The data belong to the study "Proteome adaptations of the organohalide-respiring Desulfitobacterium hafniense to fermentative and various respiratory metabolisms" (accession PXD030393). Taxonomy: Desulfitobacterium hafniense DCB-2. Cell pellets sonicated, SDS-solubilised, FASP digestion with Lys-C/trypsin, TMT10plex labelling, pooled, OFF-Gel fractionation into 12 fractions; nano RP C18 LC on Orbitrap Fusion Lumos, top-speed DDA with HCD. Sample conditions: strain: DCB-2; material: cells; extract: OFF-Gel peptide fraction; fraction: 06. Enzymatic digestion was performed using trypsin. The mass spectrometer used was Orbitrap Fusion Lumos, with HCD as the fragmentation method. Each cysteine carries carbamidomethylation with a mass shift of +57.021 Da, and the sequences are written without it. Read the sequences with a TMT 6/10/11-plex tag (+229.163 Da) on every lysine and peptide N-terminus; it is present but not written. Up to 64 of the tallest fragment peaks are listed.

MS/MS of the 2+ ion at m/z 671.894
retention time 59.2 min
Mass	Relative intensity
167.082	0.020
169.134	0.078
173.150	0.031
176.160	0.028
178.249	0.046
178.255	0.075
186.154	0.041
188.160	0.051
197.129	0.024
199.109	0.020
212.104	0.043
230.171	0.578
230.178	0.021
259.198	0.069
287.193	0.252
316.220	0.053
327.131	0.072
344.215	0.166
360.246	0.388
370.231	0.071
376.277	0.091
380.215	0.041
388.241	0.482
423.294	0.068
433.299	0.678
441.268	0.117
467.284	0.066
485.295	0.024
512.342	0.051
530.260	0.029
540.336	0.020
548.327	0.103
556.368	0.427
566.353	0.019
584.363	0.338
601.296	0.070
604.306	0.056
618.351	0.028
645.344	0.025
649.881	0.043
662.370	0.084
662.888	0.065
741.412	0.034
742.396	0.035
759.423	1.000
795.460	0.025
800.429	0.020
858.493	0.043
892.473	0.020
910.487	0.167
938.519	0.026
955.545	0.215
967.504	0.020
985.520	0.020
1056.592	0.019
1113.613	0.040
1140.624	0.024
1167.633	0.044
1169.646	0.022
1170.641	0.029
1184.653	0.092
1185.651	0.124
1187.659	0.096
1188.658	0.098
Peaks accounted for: 376.277 [y1] | 433.299 [y2] | 548.327 [y3] | 662.370 [y4] | 759.423 [y5] | 380.215 [y5++] | 858.493 [y6] | 955.545 [y7] | 1056.592 [y8] | 287.193 [b1] | 388.241 [b2] | 485.295 [b3] | 584.363 [b4] | 795.460 [b6] | 910.487 [b7] | 967.504 [b8] | 645.344 [y4-NH3] | 741.412 [y5-H2O] | 742.396 [y5-NH3] | 938.519 [y7-NH3] | 370.231 [b2-H2O] | 467.284 [b3-H2O] | 566.353 [b4-H2O] | 892.473 [b7-H2O] | 259.198 [a1] | 360.246 [a2] | 556.368 [a4] | 662.888 [precursor-H2O++] | 169.134 [int PV-CO] | 197.129 [int PV] | 199.109 [int TP] | 212.104 [int PN] | 327.131 [int PND] | 230.171 [tag ion]
Proposed sequence: GTPVPNDGK, 99%
Calculated mass: 1341.7658 Da
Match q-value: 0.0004
Source protein: Uncharacterized protein (Dhaf_3035, B8FZZ7)
Location: 148-156
Organism: Desulfitobacterium hafniense
Observed mass: 1341.773 Da
Residues whose order the peaks leave open: none